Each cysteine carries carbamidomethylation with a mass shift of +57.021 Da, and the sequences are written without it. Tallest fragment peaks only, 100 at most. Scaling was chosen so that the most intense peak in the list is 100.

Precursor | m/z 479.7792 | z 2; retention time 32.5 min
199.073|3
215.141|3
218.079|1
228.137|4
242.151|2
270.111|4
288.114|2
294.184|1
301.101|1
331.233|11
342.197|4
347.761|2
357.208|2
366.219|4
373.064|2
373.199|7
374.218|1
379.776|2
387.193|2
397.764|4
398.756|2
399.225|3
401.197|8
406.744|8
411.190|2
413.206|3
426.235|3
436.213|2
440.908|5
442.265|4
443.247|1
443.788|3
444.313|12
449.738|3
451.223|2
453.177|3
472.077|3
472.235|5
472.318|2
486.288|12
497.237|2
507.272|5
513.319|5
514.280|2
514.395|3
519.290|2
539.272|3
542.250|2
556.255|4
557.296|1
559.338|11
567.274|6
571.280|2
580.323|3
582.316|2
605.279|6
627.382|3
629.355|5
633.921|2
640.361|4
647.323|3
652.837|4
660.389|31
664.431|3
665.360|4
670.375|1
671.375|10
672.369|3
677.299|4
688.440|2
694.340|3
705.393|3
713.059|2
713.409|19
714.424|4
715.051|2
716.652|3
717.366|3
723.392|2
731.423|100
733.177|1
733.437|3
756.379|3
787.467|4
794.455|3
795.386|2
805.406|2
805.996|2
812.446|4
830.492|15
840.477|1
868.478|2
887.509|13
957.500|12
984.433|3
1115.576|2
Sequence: AGVATDIIAK (99%)
Chemical formula: C42H75N11O14 | Cleavages seen: 8 of 9 | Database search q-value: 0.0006 | Precursor neutral mass: 957.544 Da | Residues whose order the peaks leave open: I8-A9
Peak assignments:
- y7+, 731.423
- y6+, 660.389
- y7-H2O+, 713.409
- y8+, 830.492
- y9+, 887.509
- y4+, 444.313
- y5+, 559.338
- y3+, 331.233
- ATDI internal, 401.197
- y8-H2O++, 406.744
- y7++, 366.219
- b9+, 812.446
- DII internal, 342.197
- b3+, 228.137
- b9-H2O+, 794.455
- b6-H2O+, 497.237
- b8-H2O+, 723.392
- y7-H2O++, 357.208
- TDII internal, 443.247

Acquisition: The protein sample was treated with trypsin for digestion. The data come from timsTOF Pro.